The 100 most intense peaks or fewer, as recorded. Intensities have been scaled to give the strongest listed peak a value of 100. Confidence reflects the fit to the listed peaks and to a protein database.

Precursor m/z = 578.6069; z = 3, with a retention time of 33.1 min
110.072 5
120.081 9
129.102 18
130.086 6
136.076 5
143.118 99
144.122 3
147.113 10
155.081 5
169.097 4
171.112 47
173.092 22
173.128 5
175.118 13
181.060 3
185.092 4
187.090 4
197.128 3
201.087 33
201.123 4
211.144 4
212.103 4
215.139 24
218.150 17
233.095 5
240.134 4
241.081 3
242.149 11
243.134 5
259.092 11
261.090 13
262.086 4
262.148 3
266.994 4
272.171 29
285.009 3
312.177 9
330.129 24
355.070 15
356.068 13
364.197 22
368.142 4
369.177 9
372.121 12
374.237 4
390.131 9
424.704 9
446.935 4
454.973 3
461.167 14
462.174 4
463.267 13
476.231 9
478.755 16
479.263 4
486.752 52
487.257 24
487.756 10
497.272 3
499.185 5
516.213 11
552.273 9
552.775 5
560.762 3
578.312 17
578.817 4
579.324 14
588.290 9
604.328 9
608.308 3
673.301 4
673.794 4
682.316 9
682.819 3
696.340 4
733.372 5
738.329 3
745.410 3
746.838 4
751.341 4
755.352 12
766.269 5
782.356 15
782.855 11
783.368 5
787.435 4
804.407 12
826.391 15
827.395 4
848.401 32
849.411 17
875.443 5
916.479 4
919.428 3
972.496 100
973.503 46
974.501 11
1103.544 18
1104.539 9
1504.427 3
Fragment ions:
y1: 147.113
y2: 218.150
y4: 476.231
y5: 604.328
y6: 733.372
y7: 804.407
y8: 875.443
y9: 972.496
y9(2+): 486.752
y10: 1103.544
y10(2+): 552.273
y12(2+): 682.316
y13(2+): 746.838
y14(2+): 782.356
b2: 171.112
b3: 242.149
y1-H2O: 129.102
y1-NH3: 130.086
y2-NH3: 201.123
y12-H2O(2+): 673.301
y12-NH3(2+): 673.794
y13-NH3(2+): 738.329
a2: 143.118
PA internal: 169.097
AE-CO internal: 173.092
AE internal: 201.087
EM-CO internal: 233.095
PAA internal: 240.134
EE-H2O internal: 241.081
EE internal: 259.092
EM internal: 261.090
AEE internal: 330.129
PAAE internal: 369.177
EEM-H2O internal: 372.121
EEM internal: 390.131
AEEM internal: 461.167
PAAEK internal: 497.272
a2 iso1: 144.122
AEEM internal iso1: 462.174
y9(2+) iso1: 487.257
y9(2+) iso2: 487.756
y10(2+) iso1: 552.775
y12(2+) iso1: 682.819
y14(2+) iso1: 782.855
y9 iso1: 973.503
y9 iso2: 974.501
y10 iso1: 1104.539
Likeliest peptide: AVAEEMMPAAEKEEAK
Certainty: high
Modifications: none
Molecular formula: C72H120N18O27S2
Calculated mass: 1732.8012 Da
Precursor error: -1.3 ppm
Neutral mass: 1732.799 Da
Stretches of unproven order: A1-V2, E5-M6

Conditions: Sample source (organism): Homo sapiens. Enzyme: trypsin. Fragmentation | HCD.